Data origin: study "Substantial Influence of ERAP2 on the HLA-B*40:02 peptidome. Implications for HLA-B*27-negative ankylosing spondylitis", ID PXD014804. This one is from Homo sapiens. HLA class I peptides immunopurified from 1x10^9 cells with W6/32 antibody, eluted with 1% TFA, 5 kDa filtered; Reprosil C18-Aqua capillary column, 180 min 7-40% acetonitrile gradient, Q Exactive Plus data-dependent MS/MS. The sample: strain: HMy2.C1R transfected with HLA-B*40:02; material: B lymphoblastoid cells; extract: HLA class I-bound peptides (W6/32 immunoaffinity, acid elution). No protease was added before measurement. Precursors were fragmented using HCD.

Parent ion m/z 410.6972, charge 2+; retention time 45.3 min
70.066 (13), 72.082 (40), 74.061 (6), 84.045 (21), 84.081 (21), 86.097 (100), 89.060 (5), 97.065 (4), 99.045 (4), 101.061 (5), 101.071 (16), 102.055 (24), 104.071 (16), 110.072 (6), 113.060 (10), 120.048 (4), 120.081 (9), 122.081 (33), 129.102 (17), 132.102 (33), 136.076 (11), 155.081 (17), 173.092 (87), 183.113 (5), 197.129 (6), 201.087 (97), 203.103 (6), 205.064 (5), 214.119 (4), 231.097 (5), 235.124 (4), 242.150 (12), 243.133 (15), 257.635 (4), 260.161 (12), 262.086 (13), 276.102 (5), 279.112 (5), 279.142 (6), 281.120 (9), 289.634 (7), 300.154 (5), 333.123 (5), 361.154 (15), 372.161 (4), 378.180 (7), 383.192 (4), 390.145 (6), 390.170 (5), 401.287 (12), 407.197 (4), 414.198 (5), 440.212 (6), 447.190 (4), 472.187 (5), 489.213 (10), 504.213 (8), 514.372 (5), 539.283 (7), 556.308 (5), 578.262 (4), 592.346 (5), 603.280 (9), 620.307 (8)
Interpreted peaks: 132.102 (y1), 260.161 (y2), 407.197 (y3), 620.307 (y6), 201.087 (b2), 300.154 (b3), 414.198 (b5), 242.150 (y2-H2O), 243.133 (y2-NH3), 390.170 (y3-NH3), 447.190 (y4-NH3), 504.213 (y5-NH3), 556.308 (y6-CH4SO), 603.280 (y6-NH3), 173.092 (a2), 205.064 (internal-GM[Oxidation]), 214.119 (internal-VGG), 262.086 (internal-GGM[Oxidation]), 276.102 (internal-M[Oxidation]Q), 333.123 (internal-GM[Oxidation]Q), 361.154 (internal-VGGM[Oxidation]), 390.145 (internal-GGM[Oxidation]Q), 72.082 (immonium V), 84.045 (immonium E-H2O), 86.097 (immonium L/I), 101.071 (immonium Q), 102.055 (immonium E)
Best hit: AEVGGM[Oxidation]QL
How sure: 75%
Other candidates: AENVM[Oxidation]QI (10%)
Different peptides fit this precursor.